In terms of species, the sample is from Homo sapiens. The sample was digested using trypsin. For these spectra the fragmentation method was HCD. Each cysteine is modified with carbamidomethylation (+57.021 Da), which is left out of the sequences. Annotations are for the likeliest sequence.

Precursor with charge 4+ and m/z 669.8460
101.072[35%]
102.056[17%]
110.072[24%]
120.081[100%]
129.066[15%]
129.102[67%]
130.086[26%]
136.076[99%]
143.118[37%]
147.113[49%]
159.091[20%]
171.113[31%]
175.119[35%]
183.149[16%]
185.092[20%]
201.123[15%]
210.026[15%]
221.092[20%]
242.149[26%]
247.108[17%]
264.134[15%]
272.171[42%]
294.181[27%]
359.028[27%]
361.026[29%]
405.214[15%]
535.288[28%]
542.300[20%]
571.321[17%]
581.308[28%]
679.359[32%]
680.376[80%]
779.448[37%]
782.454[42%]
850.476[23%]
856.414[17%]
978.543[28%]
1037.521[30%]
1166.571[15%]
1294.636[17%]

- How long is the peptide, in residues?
  Number of residues: 25.

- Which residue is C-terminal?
  Lysine, i.e. K.

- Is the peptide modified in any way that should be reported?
  No modification to report.

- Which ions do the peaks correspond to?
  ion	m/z
y1 +K	147.113
y2 +F	294.181
y4 +TF	542.300
y5 +H	679.359
y9	1037.521
y10 +E	1166.571
y12 +GA	1294.636
b5	581.308
b6 +V	680.376
b7 +V	779.448
b8 +A	850.476
b10 +AG	978.543
y1-H2O	129.102
y1-NH3	130.086
int AG	129.066
int VA-CO	143.118
int VA	171.113
int YG	221.092
int LQ	242.149
int LQY	405.214
imm(Q)	101.072
imm(E)	102.056
imm(H)	110.072
imm(F)	120.081
imm(Y)	136.076

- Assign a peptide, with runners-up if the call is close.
  1. KFAAYVVAAGLQYGAEGGMLHTFFK: confident

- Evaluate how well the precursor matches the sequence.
  The error is -0.8 ppm relative to the theoretical m/z of 669.8465.

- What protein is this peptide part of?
  Adenylate kinase 7 (AK7, Q96M32), residues 206 to 230.

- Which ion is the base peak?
  mz=120.081; ion=imm(F); description=the immonium ion of phenylalanine

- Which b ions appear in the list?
  b5, b6, b7, b8 and b10.